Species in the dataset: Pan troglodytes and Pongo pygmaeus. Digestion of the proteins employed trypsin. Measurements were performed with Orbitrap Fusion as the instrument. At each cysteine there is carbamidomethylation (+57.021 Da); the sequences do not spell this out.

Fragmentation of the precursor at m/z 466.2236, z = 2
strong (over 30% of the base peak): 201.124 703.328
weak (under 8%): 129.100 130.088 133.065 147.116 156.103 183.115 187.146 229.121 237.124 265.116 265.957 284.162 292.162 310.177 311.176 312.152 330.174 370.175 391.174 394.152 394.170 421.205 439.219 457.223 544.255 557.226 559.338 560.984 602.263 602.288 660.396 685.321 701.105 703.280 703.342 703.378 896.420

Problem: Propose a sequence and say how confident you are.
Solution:
  DITYEYK (0.99)

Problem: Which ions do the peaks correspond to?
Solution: y1-NH3 130.088 | y1 147.116 | a2 201.124 | b2 229.121 | y2 310.177 | b3-H2O 312.152 | b3 330.174 | y3-H2O 421.205 | y3 439.219 | parent-H2O²⁺ 457.223 | int. TYEY 557.226 | y4 602.288 | y5-H2O 685.321 | y5 703.328

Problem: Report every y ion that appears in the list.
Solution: y1, y2, y3, y4 and y5.